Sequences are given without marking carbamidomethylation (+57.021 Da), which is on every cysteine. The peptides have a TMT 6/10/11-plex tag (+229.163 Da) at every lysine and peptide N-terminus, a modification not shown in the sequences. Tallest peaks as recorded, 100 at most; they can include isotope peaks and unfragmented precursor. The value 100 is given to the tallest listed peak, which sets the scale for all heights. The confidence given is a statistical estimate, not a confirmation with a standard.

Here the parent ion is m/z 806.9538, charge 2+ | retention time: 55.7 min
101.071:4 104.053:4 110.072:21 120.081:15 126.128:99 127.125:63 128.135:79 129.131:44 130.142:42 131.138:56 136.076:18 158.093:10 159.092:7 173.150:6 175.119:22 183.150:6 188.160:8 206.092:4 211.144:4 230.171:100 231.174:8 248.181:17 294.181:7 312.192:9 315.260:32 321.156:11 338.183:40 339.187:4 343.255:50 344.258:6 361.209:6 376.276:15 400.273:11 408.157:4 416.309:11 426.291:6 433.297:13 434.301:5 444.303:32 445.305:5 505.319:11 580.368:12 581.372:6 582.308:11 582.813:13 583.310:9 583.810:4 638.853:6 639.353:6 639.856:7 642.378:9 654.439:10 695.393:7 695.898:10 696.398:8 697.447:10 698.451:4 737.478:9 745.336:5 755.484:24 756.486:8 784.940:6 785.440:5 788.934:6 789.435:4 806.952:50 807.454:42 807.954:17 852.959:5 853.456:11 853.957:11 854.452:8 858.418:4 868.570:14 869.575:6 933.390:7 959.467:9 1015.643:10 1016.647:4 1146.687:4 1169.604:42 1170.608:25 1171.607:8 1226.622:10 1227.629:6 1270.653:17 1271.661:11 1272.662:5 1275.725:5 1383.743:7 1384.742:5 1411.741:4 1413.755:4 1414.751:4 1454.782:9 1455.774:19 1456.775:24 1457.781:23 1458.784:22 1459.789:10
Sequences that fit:
#1 LTPITIFMEYR 99%
Mods: only the fixed ones; Elemental formula: C73[13C]4H122N15[15N]O19S; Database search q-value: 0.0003; Protein match: Integrin alpha-V (ITGAV, P06756); Location: 582-592; Protein's organism: Homo sapiens; Observed mass: 1611.893 Da
Explained peaks:
  104.053 immonium M
  120.081 immonium F
  126.128 reporter ion
  127.125 reporter ion
  128.135 reporter ion
  129.131 reporter ion
  130.142 reporter ion
  131.138 reporter ion
  136.076 immonium Y
  158.093 y1-NH3
  175.119 y1
  183.150 int(PI-CO)
  211.144 int(PI)
  230.171 intact tag
  231.174 intact tag iso1
  294.181 int(TPI-H2O)
  312.192 int(TPI)
  315.260 a1
  321.156 y2-NH3
  338.183 y2
  339.187 y2 iso1
  343.255 b1
  344.258 b1 iso1
  408.157 int(FME)
  416.309 a2
  426.291 b2-H2O
  444.303 b2
  445.305 b2 iso1
  654.439 b4
  737.478 b5-H2O
  745.336 y5
  755.484 b5
  756.486 b5 iso1
  806.952 precursor++
  807.454 precursor++ iso1
  807.954 precursor++ iso2
  858.418 y6
  868.570 b6
  869.575 b6 iso1
  959.467 y7
  1015.643 b7
  1016.647 b7 iso1
  1146.687 b8
  1169.604 y9
  1170.608 y9 iso1
  1171.607 y9 iso2
  1270.653 y10
  1271.661 y10 iso1
  1272.662 y10 iso2
  1275.725 b9

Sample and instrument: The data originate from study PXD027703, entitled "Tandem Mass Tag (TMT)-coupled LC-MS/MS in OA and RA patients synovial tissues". Sample organism: Homo sapiens. Recorded for this sample: run type: fraction series; material: synovial tissue; mixed groups: rheumatoid arthritis pools and osteoarthritis pools; extract: high pH reversed-phase peptide fraction. The protease here was trypsin. Spectra from Q Exactive, fragmentation method HCD.